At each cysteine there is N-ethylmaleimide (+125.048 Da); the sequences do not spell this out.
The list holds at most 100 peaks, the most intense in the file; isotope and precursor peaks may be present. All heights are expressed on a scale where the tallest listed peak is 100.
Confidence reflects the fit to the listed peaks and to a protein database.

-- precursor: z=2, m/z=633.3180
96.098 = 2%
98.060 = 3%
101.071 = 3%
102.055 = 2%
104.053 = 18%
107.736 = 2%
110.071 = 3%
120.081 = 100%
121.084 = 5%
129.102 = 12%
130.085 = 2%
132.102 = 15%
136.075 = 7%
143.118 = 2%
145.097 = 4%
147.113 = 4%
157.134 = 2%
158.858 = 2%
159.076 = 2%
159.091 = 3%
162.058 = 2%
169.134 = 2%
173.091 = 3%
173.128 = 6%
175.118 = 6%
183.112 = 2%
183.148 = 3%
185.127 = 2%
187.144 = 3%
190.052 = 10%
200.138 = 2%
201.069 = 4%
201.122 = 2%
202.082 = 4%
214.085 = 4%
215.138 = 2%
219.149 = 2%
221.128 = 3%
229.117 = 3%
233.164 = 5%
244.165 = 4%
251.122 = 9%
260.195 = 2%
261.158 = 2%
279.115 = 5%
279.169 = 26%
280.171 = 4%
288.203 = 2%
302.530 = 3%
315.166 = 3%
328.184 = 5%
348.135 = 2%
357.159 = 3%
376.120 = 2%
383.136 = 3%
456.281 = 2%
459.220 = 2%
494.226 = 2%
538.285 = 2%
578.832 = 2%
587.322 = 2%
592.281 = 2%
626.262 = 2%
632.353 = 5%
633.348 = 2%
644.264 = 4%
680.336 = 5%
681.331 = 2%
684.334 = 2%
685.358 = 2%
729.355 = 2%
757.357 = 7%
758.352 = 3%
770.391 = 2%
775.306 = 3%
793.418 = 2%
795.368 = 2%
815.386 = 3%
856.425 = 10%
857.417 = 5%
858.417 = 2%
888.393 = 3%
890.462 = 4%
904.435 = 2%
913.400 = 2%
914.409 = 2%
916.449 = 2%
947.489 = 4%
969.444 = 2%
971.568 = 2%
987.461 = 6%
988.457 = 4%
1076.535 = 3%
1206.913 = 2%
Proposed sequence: ATCKDLVMFI
Certainty: 99%
Also possible: -
Error: +1.5 ppm
Intensity explained: 56%
Backbone bonds with an ion: 6 of 9
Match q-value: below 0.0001
Protein match: Adenylate kinase 2, mitochondrial (Ak2, A6ISG8)
Residues: 230-239
Protein's organism: Rattus norvegicus
Neutral mass: 1264.621 Da
Stretches of unproven order: A1-T2, C3-D5
Fragment annotation:
104.053 M immonium
120.081 F immonium
121.084 F immonium isotope
132.102 y1
145.097 a2
173.091 b2
201.122 internal DL-CO
229.117 internal DL
251.122 internal MF-CO
261.158 y2-H2O
279.115 internal MF
279.169 y2
280.171 y2 isotope
328.184 internal DLV
357.159 internal CK
383.136 b3-H2O
456.281 internal KDLV
494.226 b8++
626.262 b5-H2O
644.264 b5
729.355 a6
757.357 b6
856.425 b7
969.444 b8-H2O
987.461 b8
988.457 b8 isotope
1076.535 y8-NH3

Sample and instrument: The biological source of the sample is Rattus norvegicus. Proteolysis was carried out with trypsin. For these measurements the instrument was Q Exactive HF.